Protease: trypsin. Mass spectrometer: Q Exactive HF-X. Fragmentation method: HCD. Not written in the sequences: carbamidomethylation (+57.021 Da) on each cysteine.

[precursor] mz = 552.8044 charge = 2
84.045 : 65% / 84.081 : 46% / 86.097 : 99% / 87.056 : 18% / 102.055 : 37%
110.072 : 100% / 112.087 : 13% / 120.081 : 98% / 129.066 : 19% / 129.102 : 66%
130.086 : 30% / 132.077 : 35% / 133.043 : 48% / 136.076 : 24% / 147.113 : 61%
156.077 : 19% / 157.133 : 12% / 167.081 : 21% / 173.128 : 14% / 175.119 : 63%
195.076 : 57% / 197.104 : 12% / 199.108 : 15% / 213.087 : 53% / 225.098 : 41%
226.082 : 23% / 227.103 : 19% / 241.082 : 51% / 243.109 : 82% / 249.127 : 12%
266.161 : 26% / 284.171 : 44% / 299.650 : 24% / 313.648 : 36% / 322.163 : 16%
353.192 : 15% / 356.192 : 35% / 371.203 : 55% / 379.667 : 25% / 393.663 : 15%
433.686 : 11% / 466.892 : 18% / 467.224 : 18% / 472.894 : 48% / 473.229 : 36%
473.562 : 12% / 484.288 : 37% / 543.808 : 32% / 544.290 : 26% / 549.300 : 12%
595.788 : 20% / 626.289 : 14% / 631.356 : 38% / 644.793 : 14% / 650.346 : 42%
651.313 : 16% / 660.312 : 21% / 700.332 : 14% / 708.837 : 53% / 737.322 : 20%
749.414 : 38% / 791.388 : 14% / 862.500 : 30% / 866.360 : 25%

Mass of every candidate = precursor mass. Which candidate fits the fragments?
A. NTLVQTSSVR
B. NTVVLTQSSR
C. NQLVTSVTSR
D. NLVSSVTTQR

Candidate C. Matched b and y ions stand at 2 for A, 1 for B, 7 for C and 1 for D.

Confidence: very high
Ion assignments: y1 = 175.119 | y5 = 549.300 | y6 = 650.346 | y7 = 749.414 | y8 = 862.500 | b2 = 243.109 | b3 = 356.192 | b2-H2O = 225.098 | b2-NH3 = 226.082 | a1 = 87.056 | p-NH3^2 = 544.290 | Q-NH3 immonium = 84.045 | L/I immonium = 86.097 | R-NH3 immonium = 112.087